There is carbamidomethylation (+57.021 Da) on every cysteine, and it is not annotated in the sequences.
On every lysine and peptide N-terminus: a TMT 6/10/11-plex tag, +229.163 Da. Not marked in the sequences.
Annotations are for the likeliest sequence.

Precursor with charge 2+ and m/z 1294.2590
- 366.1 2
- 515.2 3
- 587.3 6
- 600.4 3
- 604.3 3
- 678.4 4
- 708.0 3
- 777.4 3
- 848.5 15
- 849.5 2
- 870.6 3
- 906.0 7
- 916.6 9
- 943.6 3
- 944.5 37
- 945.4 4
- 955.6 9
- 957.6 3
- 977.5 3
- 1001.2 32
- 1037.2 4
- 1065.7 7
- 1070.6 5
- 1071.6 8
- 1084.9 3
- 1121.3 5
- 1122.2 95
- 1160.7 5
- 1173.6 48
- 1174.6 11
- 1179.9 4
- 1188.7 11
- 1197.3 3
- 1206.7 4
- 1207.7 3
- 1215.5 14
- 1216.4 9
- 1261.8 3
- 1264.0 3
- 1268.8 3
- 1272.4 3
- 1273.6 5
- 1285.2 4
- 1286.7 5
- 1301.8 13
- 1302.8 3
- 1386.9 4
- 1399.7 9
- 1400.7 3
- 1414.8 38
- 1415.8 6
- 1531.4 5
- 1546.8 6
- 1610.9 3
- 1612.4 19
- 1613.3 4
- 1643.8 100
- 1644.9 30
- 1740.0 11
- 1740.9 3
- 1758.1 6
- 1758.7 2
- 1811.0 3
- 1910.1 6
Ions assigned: y5 at 515.2, y6 +Y at 678.4, y7 +V at 777.4, y8 +A at 848.5, y9 +E at 977.5, y11 +PV at 1173.6, y12 +L at 1286.7, y13 +L at 1399.7, y14 +F at 1546.8, y15 +P at 1643.8, y16++ +K at 1001.2, y17++ +E at 1065.7, y18++ +L at 1122.2, b3 +DLE at 587.3, b4 +K at 944.5, b6 +PF at 1188.7, b7 +L at 1301.8, b8 +L at 1414.8, b10 +PV at 1610.9, b11 +E at 1740.0, b12 +A at 1811.0, b12++ at 906.0, b13 +V at 1910.1, b13++ at 955.6, y12-H2O at 1268.8, b15-H2O++ at 1071.6, a4 at 916.6, a6 at 1160.7, a8 at 1386.9, p-H2O++ at 1285.2, y8 13C at 849.5, b4 13C at 945.4, y11 13C at 1174.6, b7 13C at 1302.8, y13 13C at 1400.7, b8 13C at 1415.8, y15 13C at 1644.9, b11 13C at 1740.9
Peptide call: DLEKPFLLPVEAVYSVPGR, secure
Error: +8.0 ppm; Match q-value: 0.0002; Order not shown by the fragments: P9-V10, S15-R19

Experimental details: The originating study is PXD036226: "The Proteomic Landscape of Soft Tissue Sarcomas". Sample origin: Homo sapiens. Proteomic profiling of formalin-fixed paraffin-embedded tumour specimens from 321 soft tissue sarcoma patients across 11 histological subtypes, to find molecular subgroups and prognostic signatures. Samples were multiplexed with TMT 11-plex alongside a pooled reference channel and fractionated, so each run holds a mix of patients. Sample details: material: formalin-fixed paraffin-embedded tumour tissue; clinical group: soft tissue sarcoma; mixed: 10 sarcoma patient samples plus pooled reference; fraction: high-pH fraction 05. Proteins were subjected to digestion with trypsin. Which instrument and fragmentation? Orbitrap Fusion Lumos and CID. Low-resolution MS/MS; allow 0.5 m/z on fragment masses.